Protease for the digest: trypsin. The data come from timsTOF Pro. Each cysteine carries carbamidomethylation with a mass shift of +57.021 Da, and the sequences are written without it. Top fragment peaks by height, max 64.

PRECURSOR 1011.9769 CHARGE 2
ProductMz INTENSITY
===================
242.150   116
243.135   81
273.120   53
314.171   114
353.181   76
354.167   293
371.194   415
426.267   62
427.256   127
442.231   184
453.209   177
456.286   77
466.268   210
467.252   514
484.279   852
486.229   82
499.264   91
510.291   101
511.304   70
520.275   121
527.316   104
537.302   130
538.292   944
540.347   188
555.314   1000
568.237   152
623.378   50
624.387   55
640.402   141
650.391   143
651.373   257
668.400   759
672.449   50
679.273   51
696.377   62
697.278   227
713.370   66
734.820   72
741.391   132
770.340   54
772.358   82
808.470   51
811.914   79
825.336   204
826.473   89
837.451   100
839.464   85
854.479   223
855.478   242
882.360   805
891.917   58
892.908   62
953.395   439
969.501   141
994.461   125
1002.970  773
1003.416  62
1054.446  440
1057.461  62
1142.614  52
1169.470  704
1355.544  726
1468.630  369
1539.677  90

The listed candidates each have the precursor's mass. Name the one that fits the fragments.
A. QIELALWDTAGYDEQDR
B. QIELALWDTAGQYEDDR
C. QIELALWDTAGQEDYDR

Answer: C (QIELALWDTAGQEDYDR). How many b and y ions match? 17 for A, 18 for B and 20 for C.

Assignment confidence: 99%
Peak labels:
453.209,y3
568.237,y4
697.278,y5
825.336,y6
882.360,y7
953.395,y8
1054.446,y9
1169.470,y10
1355.544,y11
1468.630,y12
734.820,y12^2
1539.677,y13
770.340,y13^2
242.150,b2
371.194,b3
484.279,b4
555.314,b5
668.400,b6
854.479,b7
969.501,b8
273.120,y2-NH3
679.273,y5-H2O
353.181,b3-H2O
354.167,b3-NH3
466.268,b4-H2O
467.252,b4-NH3
537.302,b5-H2O
538.292,b5-NH3
650.391,b6-H2O
651.373,b6-NH3
837.451,b7-NH3
527.316,a5
640.402,a6
1002.970,parent-H2O^2
243.135,internal IE
314.171,internal ELA
427.256,internal IELA
855.478,b7 13C